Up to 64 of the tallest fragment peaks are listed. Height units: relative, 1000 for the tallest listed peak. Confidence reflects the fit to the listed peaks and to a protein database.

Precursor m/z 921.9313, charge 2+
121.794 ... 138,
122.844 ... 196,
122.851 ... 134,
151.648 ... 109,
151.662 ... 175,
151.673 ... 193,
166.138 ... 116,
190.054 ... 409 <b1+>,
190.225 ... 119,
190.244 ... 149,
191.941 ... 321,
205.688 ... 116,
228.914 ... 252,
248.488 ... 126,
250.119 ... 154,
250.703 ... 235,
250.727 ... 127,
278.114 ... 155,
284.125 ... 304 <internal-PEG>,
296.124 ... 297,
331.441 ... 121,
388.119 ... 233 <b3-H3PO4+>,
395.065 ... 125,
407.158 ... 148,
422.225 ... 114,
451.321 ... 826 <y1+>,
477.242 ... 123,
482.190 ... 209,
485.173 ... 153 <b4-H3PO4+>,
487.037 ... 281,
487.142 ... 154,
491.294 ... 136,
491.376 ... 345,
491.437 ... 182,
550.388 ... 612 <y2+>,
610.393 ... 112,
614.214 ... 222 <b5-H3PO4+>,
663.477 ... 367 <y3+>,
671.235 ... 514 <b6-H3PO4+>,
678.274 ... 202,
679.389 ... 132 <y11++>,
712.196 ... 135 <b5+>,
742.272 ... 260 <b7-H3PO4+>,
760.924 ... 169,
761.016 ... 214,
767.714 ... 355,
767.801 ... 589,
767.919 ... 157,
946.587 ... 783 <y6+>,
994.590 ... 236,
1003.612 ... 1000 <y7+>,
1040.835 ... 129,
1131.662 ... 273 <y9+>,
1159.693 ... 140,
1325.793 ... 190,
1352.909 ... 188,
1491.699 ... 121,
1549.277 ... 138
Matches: {"[Acetyl]-M[Oxidation]ES[Phospho]PEGAGPGEIVK[TMTpro]": "high, 99%"}
Modifications: acetylation on the N-terminus, oxidation on M1, phosphorylation on S3 and a TMTpro tag on K14
Molecular formula: C69[13C]7H125N16[15N]2O30PS
Monoisotopic mass: 1841.8443 Da
Precursor mass error: +2.0 ppm
Matched intensity: 44%
Bonds covered: 8 of 13
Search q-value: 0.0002
Source protein: Dysbindin domain-containing protein 1 (Dbndd1, Q9CZ00)
Location: 1-14
Protein's organism: Mus musculus
Precursor neutral mass: 1841.848 Da
Residues the ladder does not order: E2-S3, P4-E5, G6-A7, P9-E11

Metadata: The sample was prepared from Mus musculus. The sample: material: whole brain; time: postnatal day 21; extract: phosphopeptide immunoaffinity enrichment. Proteins were cut into peptides with trypsin. Measured on Orbitrap Fusion (HCD).